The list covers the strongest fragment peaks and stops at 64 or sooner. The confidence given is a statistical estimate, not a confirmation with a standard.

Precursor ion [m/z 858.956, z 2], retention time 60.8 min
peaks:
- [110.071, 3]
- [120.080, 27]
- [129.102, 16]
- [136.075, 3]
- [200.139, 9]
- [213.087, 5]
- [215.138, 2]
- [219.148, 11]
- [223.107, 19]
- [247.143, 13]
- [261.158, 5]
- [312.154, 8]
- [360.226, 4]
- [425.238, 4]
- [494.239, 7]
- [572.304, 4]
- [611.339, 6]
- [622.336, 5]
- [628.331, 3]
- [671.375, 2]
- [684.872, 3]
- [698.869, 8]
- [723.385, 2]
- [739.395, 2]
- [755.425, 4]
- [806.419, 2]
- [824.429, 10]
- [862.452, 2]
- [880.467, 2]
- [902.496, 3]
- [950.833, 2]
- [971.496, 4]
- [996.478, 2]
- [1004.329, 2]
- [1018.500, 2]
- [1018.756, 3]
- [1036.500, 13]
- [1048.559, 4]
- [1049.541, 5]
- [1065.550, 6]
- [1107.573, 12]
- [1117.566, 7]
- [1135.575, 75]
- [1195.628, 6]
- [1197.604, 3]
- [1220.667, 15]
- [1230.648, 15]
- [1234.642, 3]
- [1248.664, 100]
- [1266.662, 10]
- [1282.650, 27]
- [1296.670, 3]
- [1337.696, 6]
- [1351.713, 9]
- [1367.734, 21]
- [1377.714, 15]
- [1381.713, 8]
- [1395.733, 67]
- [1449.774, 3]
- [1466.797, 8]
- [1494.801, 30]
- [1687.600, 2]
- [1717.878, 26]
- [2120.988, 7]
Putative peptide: AKMYKTTPDVIFVFG (confidence 0.98)
Modifications: none | Formula: C82H125N17O21S | Calculated mass: 1715.8957 Da | Bonds covered: 10 of 14 | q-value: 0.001 | Residues whose order the peaks leave open: A1-K2, M3-Y4, P8-D9, F14-G15
Peak annotations:
imm F 120.080
imm Y 136.075
b2 200.139
int. PD 213.087
int. FV-CO 219.148
y2 223.107
int. FV 247.143
int. IF 261.158
int. PDV 312.154
int. VIF 360.226
int. PDVI 425.238
b4 494.239
int. PDVIF 572.304
b5 622.336
int. PDVIFV 671.375
b6 723.385
b13-NH3 2+ 739.395
b7-H2O 806.419
b7 824.429
b9-H2O 1018.500
b9 1036.500
b10-H2O 1117.566
b10 1135.575
a11 1220.667
b11-H2O 1230.648
b11 1248.664
a12 1367.734
b12-H2O 1377.714
b12 1395.733
a13 1466.797
b13 1494.801

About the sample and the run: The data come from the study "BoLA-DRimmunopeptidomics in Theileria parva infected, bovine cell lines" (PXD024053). Source organism: Bos taurus. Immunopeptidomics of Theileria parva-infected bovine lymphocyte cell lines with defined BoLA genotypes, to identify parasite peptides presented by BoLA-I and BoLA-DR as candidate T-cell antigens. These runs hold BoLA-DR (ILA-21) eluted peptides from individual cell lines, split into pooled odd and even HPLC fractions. Prep note: protease digestion skipped.